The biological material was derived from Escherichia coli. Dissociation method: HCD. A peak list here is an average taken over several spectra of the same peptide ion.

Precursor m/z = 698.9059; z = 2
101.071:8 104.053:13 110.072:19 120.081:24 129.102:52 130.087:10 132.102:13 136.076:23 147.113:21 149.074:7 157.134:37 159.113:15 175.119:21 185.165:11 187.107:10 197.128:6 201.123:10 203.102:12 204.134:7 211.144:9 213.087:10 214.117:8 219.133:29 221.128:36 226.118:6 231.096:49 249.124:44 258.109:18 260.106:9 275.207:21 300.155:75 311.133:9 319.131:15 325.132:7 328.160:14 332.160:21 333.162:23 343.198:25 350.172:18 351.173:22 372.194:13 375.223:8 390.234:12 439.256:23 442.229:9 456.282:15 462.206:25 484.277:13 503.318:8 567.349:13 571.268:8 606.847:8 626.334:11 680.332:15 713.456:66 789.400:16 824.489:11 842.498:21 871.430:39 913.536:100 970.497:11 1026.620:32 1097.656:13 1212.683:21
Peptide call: LADAIAEPLLDKK
Posterior probability: 0.99
Modified residues: none
Formula: C63H109N15O20
Share of listed intensity explained: 46%
Bonds covered: 10 of 12
Species: Escherichia coli
Fragment assignments:
101.071 8 ?
104.053 13 ?
110.072 19 ?
120.081 24 ?
129.102 52 y1-H2O
130.087 10 y1-NH3
132.102 13 ?
136.076 23 ?
147.113 21 y1
149.074 7 ?
157.134 37 a2
159.113 15 ?
175.119 21 ?
185.165 11 ?
187.107 10 ?
197.128 6 ?
201.123 10 ?
203.102 12 ?
204.134 7 ?
211.144 9 ?
213.087 10 ?
214.117 8 ?
219.133 29 ?
221.128 36 ?
226.118 6 ?
231.096 49 ?
249.124 44 ?
258.109 18 internal ADA
260.106 9 ?
275.207 21 y2
300.155 75 b3
311.133 9 ?
319.131 15 ?
325.132 7 ?
328.160 14 ?
332.160 21 ?
333.162 23 ?
343.198 25 ?
350.172 18 ?
351.173 22 ?
372.194 13 ?
375.223 8 ?
390.234 12 y3
439.256 23 internal PLLD
442.229 9 ?
456.282 15 a5
462.206 25 ?
484.277 13 b5
503.318 8 y4
567.349 13 internal PLLDK
571.268 8 ?
606.847 8 y11++
626.334 11 ?
680.332 15 ?
713.456 66 y6
789.400 16 ?
824.489 11 y7-H2O
842.498 21 y7
871.430 39 ?
913.536 100 y8
970.497 11 ?
1026.620 32 y9
1097.656 13 y10
1212.683 21 y11